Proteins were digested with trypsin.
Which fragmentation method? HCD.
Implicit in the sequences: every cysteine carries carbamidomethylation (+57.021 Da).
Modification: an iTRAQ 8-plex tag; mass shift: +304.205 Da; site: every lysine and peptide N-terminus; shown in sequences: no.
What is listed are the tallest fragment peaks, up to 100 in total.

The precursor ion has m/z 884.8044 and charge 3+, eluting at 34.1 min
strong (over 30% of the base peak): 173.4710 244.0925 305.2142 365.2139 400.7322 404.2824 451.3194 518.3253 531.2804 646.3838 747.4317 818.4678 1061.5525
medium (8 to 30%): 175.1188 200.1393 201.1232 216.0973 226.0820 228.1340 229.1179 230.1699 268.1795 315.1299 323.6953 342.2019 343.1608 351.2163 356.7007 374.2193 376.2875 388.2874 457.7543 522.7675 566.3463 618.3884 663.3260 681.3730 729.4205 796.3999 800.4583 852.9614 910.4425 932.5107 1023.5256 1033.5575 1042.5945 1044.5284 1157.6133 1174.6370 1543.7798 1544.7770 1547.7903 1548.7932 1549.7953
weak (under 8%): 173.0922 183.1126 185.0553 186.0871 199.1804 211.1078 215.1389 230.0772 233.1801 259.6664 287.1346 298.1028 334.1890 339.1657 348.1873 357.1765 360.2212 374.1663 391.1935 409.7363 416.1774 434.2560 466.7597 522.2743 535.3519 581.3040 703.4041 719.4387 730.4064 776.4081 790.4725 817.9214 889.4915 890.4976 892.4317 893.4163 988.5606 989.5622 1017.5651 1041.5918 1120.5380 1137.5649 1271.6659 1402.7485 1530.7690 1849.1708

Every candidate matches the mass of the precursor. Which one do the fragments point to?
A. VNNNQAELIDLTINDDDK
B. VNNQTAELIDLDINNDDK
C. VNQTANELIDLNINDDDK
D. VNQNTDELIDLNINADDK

VNQTANELIDLNINDDDK, labeled C. b and y ion matches: 8 for A, 11 for B, 16 for C and 6 for D.

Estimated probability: 0.99
Fragment assignments:
  173.0922 internal TA
  186.0871 internal AN
  200.1393 internal LN-CO
  201.1232 internal ID-CO
  216.0973 internal NE-CO
  226.0820 internal NE-H2O
  228.1340 internal LN
  229.1179 internal ID
  230.0772 internal ND
  244.0925 internal NE
  287.1346 internal TAN
  305.2142 cleaved tag
  315.1299 internal ANE
  339.1657 internal NEL-H2O
  342.2019 internal LID
  343.1608 internal DLN
  357.1765 internal NEL
  376.2875 a1
  404.2824 b1
  416.1774 internal TANE
  451.3194 y1
  518.3253 b2
  566.3463 y2
  618.3884 a3
  646.3838 b3
  681.3730 y3
  719.4387 a4
  729.4205 b4-H2O
  730.4064 b4-NH3
  747.4317 b4
  790.4725 a5
  796.3999 y4
  800.4583 b5-H2O
  818.4678 b5
  892.4317 y5-H2O
  893.4163 y5-NH3
  910.4425 y5
  932.5107 b6
  1023.5256 y6
  1033.5575 a7
  1044.5284 b7-NH3
  1061.5525 b7
  1120.5380 y7-NH3
  1137.5649 y7
  1157.6133 b8-NH3
  1174.6370 b8
  1402.7485 b10